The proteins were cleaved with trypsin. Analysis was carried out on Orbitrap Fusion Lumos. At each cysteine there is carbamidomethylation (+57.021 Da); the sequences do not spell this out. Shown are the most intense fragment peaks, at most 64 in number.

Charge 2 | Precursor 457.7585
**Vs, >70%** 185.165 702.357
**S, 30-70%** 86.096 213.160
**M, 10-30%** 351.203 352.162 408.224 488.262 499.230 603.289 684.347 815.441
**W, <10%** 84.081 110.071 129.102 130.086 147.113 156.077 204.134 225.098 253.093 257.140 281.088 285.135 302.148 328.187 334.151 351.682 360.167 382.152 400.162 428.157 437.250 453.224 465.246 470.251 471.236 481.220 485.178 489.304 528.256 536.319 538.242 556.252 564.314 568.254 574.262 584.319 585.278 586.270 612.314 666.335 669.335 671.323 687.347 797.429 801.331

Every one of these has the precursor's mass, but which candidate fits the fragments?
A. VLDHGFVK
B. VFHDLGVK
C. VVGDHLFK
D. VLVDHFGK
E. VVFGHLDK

D, sequence VLVDHFGK. Matching the b and y ions to the spectrum gives 9 for A, 6 for B, 3 for C, 12 for D and 3 for E.

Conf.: 0.99
Assigned peaks: a2 at 185.165, y6 at 702.357, immonium L/I at 86.096, b2 at 213.160, y5 at 603.289, y4 at 488.262, y7 at 815.441, internal VDH at 352.162, y3 at 351.203, y7 2+ at 408.224, internal VDHF at 499.230, y6-H2O at 684.347, internal HF at 285.135, immonium H at 110.071, internal DHF at 400.162, internal DH at 253.093, y4-NH3 at 471.236, y2 at 204.134, y6 2+ at 351.682, y1 at 147.113, y1-H2O at 129.102, internal LVDH at 465.246, y5-H2O at 585.278, y4-H2O at 470.251, y7-H2O at 797.429, immonium K-NH3 at 84.081, y1-NH3 at 130.086, internal HF-CO at 257.140, b5 at 564.314, internal DH-CO at 225.098, y5 2+ at 302.148, a5 at 536.319, internal LVD at 328.187